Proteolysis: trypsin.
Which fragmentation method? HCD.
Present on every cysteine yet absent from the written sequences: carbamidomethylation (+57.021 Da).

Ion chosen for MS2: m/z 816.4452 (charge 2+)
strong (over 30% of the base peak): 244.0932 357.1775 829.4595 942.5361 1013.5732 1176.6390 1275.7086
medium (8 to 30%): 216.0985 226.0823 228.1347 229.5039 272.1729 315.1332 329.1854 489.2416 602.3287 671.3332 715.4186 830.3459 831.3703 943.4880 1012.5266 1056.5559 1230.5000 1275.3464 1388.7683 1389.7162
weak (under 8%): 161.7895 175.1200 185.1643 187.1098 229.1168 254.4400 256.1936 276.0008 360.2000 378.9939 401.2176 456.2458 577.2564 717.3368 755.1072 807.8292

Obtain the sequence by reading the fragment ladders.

Precursor m/z 816.4452 at 2+ works out to 1630.876 Da neutral mass.

y series, read from the C-terminus, beginning at water plus a proton (19.018):
y1 175.1200: +156.1022 = R
y3 360.2000: +185.0800 = a mass that would fit A + N, or G + Q
y4 489.2416: +129.0416 = E
y5 602.3287: +113.0871 = L/I
y6 715.4186: +113.0899 = L/I
y7 829.4595: +114.0409 = N
y8 942.5361: +113.0766 = L/I
y9 1013.5732: +71.0371 = A
y10 1176.6390: +163.0658 = Y
y11 1275.7086: +99.0696 = V
What remains between the final y ion and the whole peptide (MH+)? 356.17 = a stretch that the mass alone does not identify

b-ion ladder, read starting at the N-terminus, from a single proton (1.007):
b2 244.0932: +243.0859 = a mass that would fit D + Q, or E + N, or G + W
b3 357.1775: +113.0843 = L/I
b4 456.2458: +99.0683 = V

Combined: [gap 243.0859]LVYALNLLE[gap 185.0800]R. These steps give only the mass of each gap. Leu and Ile weigh the same, so both are written L.

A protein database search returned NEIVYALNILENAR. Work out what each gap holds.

243.0859: NE, 243.086 by calculation
185.0800: NA, 185.080 by calculation
Total: 1630.868 Da calculated, 1630.876 Da from the precursor.

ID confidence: very high, 99%
Explained peaks: 1176.6390: y10; 244.0932: b2; 357.1775: b3; 1275.7086: y11; 1013.5732: y9; 942.5361: y8; 829.4595: y7; 216.0985: a2; 602.3287: y5; 715.4186: y6; 315.1332: internal ENA; 226.0823: b2-H2O; 489.2416: y4; 228.1347: internal LN; 329.1854: a3; 456.2458: b4; 360.2000: y3; 175.1200: y1